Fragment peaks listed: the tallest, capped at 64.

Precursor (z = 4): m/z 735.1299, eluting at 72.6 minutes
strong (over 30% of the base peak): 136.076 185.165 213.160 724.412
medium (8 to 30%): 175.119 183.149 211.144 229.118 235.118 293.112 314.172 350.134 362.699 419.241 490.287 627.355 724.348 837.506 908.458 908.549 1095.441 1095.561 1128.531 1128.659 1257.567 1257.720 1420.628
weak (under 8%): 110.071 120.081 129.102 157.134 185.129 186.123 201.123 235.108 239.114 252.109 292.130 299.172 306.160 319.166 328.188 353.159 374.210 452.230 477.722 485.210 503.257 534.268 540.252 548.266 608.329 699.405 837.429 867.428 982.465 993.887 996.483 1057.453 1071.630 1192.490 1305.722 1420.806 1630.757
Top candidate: IVLDSGDGVTHNVPIYEGYALPHAIMR
Probability correct: 90%
Theoretical neutral mass: 2936.4855 Da | Intensity explained: 42% | Neutral mass: 2936.490 Da | Residues the ladder does not order: I1-V2, L3-L21
Peak labels:
  185.165 a2
  213.160 b2
  136.076 imm Y
  362.699 y6²⁺
  175.119 y1
  350.134 int. YEG
  490.287 y4
  419.241 y3
  314.172 y5²⁺
  110.071 imm H
  374.210 int. PIY
  292.130 int. GYA
  306.160 y2
  353.159 int. THN
  328.188 int. VLD

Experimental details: Material from Homo sapiens was analysed. Sample conditions: clinical group: histologically normal; time: adult; material: gallbladder; extract: SDS-PAGE gel protein fractionation; method: gel fractionation, LTQ Orbitrap Elite; fraction: 19. Fragmentation = HCD.